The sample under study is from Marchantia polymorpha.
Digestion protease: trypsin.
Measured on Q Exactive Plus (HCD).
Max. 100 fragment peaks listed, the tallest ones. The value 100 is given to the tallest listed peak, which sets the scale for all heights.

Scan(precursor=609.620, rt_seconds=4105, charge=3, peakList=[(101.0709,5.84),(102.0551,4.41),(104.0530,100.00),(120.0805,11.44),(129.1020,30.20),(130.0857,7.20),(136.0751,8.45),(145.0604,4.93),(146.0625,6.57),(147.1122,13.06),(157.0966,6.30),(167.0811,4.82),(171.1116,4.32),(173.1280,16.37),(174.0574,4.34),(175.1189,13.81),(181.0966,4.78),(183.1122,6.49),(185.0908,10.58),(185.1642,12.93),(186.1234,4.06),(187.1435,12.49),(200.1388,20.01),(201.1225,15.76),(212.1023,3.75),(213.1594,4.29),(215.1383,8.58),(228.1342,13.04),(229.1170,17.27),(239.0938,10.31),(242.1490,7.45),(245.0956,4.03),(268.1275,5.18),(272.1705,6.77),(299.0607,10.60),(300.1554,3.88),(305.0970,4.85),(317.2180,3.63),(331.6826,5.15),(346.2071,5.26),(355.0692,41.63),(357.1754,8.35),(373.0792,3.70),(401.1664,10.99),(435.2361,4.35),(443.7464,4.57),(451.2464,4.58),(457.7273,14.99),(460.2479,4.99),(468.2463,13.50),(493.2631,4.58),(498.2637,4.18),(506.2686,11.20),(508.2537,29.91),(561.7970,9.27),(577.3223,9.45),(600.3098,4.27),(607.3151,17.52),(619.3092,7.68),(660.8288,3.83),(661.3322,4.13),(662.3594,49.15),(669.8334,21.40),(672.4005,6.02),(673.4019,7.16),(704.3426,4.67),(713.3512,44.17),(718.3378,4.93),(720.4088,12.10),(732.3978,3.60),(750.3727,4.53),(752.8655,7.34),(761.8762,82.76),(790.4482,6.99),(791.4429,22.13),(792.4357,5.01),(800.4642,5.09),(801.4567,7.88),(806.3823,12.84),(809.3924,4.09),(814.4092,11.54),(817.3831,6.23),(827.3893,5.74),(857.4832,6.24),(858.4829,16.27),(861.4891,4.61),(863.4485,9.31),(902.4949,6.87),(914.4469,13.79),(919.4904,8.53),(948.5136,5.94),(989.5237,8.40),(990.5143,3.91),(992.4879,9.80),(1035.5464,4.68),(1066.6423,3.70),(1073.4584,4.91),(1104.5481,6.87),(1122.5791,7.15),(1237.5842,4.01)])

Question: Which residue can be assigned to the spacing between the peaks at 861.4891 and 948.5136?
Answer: Difference 87.0245, in line with serine (S) (residue mass 87.0320).

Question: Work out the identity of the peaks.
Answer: 175.1189: y1; 662.3594: y5; 331.6826: y5++; 790.4482: y6; 861.4891: y7; 948.5136: y8; 1035.5464: y9; 1122.5791: y10; 561.7970: y10++; 619.3092: y11++; 669.8334: y12++; 713.3512: y13++; 761.8762: y14++; 508.2537: y14+++; 827.3893: y15++; 174.0574: b1; 305.0970: b2; 660.8288: y12-H2O++; 704.3426: y13-H2O++; 752.8655: y14-H2O++; 146.0625: a1; 401.1664: int. PSTD; 104.0530: immonium M; 136.0751: immonium Y; 661.3322: y12-H2O++ isotope

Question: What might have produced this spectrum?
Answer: (ac)-MMPSTDSSSAKPYNLR
Confidence: 0.99